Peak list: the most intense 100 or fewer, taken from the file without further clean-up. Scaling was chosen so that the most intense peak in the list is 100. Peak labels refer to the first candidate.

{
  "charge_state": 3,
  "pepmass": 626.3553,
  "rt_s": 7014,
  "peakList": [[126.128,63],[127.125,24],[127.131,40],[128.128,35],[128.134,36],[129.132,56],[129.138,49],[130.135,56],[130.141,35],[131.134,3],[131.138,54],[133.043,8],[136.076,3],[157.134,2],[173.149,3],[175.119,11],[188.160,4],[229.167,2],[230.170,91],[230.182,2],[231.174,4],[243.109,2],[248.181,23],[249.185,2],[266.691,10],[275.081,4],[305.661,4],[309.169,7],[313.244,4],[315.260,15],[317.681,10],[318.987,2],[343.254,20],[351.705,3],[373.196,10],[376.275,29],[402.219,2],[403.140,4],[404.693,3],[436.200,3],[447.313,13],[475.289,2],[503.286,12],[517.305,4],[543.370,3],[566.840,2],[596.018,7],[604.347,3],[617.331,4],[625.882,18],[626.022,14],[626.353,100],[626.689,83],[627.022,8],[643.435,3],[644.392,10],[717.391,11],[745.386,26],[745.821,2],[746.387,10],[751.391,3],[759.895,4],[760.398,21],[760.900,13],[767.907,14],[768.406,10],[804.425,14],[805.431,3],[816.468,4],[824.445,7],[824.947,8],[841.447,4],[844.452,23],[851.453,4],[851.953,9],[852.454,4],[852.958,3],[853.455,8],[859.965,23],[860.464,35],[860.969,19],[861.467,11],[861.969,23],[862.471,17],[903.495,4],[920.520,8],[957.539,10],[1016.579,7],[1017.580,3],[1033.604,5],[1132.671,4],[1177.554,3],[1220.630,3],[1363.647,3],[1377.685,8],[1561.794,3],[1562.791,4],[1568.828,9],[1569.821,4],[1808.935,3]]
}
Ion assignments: 376.275 is y1, 266.691 is y2²⁺, 920.520 is y5, 1033.604 is y6, 517.305 is y6²⁺, 1132.671 is y7, 566.840 is y7²⁺, 767.907 is y10²⁺, 343.254 is b1, 503.286 is b2, 617.331 is b3, 745.386 is b4, 844.452 is b5, 957.539 is b6, 751.391 is b10²⁺, 644.392 is y3-NH3, 804.425 is y4-NH3, 402.219 is y4-H2O²⁺, 903.495 is y5-NH3, 1016.579 is y6-NH3, 315.260 is a1, 475.289 is a2, 717.391 is a4, 626.353 is precursor³⁺, 403.140 is C(cam)NQ internal, 133.043 is imm. C(cam), 230.170 is whole tag, 126.128 is reporter, 127.125 is reporter, 127.131 is reporter, 128.128 is reporter, 128.134 is reporter, 129.132 is reporter, 129.138 is reporter, 130.135 is reporter, 130.141 is reporter, 131.134 is reporter, 131.138 is reporter, 231.174 is whole tag isotope, 626.689 is precursor³⁺ isotope, 627.022 is precursor³⁺ 2nd isotope, 746.387 is b4 isotope, 768.406 is y10²⁺ isotope, 805.431 is y4-NH3 isotope, 1017.580 is y6-NH3 isotope
Interpretation: (tmt)-IC(cam)NQVLVC(cam)ERK(tmt) (firm, 99%)
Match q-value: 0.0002

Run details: Sample origin: Homo sapiens. Recorded for this sample: material: lung tissue; clinical group: never-smoker lung adenocarcinoma without EGFR or ALK alteration; extract: tryptic peptides, high-pH reversed-phase fraction, global proteome; fraction: 10. Protease used: trypsin. Acquired on Q Exactive with HCD.